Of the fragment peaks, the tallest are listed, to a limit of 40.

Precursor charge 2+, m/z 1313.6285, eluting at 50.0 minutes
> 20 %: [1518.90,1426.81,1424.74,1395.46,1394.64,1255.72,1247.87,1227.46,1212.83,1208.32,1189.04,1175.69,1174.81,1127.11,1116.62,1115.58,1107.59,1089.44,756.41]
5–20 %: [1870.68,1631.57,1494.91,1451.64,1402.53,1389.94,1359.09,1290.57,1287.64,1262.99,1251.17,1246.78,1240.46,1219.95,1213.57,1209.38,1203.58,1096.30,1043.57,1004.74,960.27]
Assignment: NSSLAEFVQNLSQTM[Oxidation]GFPQDQIR [90%]
Chemical formula: C112H176N32O39S
Theoretical neutral mass: 2625.2493 Da
Explained intensity: 16%
From protein: Ubiquitin carboxyl-terminal hydrolase 7 (USP7, A0A3Q2L9U6)
Location: 637-659
Stretches of unproven order: N1-L11, Q13-T14, G16-F17, P18-R23
Annotation: 756.41 y6+, 960.27 y8+ +GF, 1107.59 y9+ +M[Oxidation], 1203.58 b11+, 1290.57 b12+ +S, 1870.68 b17+, 1089.44 y9-H2O+

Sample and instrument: Organism of origin: Equus caballus. The digest was prepared with trypsin. The mass spectrometer was Orbitrap Fusion. Expect fragment mass errors of up to 0.5 m/z.